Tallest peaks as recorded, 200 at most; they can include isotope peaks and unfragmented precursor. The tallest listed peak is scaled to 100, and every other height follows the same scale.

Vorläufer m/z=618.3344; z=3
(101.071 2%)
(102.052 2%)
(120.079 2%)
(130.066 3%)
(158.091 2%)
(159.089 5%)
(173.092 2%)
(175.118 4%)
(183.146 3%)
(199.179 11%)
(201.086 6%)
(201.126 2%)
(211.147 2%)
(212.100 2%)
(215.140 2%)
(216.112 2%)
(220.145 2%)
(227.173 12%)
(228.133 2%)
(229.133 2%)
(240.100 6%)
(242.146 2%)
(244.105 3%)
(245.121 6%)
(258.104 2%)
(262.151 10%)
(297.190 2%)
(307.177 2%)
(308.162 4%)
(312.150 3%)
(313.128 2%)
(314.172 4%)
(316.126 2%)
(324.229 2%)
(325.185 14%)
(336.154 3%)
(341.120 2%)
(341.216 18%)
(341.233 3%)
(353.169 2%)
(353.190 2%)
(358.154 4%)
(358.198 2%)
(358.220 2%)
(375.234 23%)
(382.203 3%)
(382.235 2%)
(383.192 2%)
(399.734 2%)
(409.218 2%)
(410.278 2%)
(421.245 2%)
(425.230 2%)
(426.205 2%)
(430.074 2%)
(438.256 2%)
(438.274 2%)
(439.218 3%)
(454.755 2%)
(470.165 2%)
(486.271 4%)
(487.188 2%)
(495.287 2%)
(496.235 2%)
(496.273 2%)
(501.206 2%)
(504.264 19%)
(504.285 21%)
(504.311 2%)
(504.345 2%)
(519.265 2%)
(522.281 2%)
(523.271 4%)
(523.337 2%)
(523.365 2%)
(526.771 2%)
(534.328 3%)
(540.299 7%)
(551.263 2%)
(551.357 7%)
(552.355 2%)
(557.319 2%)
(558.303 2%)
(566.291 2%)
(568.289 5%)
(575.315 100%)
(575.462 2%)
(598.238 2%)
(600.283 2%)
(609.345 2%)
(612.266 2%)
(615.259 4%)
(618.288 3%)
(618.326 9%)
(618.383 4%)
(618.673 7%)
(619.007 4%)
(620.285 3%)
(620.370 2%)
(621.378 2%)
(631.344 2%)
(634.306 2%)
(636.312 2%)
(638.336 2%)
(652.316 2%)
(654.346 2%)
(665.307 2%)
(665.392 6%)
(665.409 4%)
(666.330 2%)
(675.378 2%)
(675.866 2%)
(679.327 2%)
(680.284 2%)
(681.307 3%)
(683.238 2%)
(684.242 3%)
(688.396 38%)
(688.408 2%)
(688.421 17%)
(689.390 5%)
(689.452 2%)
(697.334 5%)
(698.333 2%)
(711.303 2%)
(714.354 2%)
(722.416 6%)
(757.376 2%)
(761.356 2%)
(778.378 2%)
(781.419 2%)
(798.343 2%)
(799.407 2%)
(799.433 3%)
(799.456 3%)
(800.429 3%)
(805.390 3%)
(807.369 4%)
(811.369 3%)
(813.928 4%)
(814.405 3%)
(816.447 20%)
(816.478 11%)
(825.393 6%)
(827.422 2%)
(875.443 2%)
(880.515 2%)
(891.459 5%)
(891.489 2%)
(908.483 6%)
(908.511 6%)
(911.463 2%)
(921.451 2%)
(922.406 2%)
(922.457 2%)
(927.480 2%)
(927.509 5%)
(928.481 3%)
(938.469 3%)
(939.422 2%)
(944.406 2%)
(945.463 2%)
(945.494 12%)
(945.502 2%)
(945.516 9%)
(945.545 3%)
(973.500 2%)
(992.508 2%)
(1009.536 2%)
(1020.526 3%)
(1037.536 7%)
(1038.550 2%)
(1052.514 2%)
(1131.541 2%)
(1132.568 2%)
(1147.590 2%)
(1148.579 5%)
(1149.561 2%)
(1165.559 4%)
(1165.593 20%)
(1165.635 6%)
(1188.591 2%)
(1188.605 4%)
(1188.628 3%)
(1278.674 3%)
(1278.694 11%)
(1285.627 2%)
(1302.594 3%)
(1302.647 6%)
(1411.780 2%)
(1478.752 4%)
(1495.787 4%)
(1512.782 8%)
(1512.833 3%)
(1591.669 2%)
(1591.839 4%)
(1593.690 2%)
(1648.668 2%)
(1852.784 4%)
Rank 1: ILNPLNGWEQLAELSR
Confidence in the match: confident
Could also be: none found
Elemental formula: C83H133N23O25
Monoisotopic mass: 1851.9843 Da
Bond coverage: 14 of 15
Protein match: Napsin-A (Napsa, O09043)
Position in protein: 37-52
Observed mass: 1851.981 Da
Order not shown by the fragments: none
Peaks accounted for: y1 = 175.118; y2 = 262.151; y3 = 375.234; y4 = 504.285; y5 = 575.315; y6 = 688.396; y7 = 816.447; y8 = 945.494; y9++ = 566.291; y10 = 1188.605; y11 = 1302.647; y13 = 1512.782; y14++ = 813.928; b2 = 227.173; b3 = 341.216; b4 = 438.274; b5 = 551.357; b6 = 665.392; b7 = 722.416; b8 = 908.511; b9 = 1037.536; b10 = 1165.593; b11 = 1278.674; b13 = 1478.752; b14 = 1591.839; y1-NH3 = 158.091; y2-NH3 = 245.121; y4-H2O = 486.271; y7-NH3 = 799.433; y7-H2O++ = 399.734; y8-H2O = 927.480; y8-NH3 = 928.481; y11-NH3 = 1285.627; y14-NH3++ = 805.390; b4-NH3 = 421.245; b5-NH3 = 534.328; b8-NH3 = 891.459; b9-NH3 = 1020.526; b10-H2O = 1147.590; b10-NH3 = 1148.579; a2 = 199.179; internal AE-CO = 173.092; internal AE = 201.086; internal LN = 228.133; internal LAE = 314.172; internal WE = 316.126; internal LNP = 325.185; internal NGWE = 487.188; internal GWEQ = 501.206; internal PLNGW = 568.289; Imm-Q = 101.071; Imm-W = 159.089

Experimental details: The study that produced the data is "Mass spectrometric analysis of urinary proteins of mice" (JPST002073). The sample was obtained from Mus musculus. The sample: material: urine. Cleavage enzyme: trypsin. Note that the instrument was TripleTOF 5600.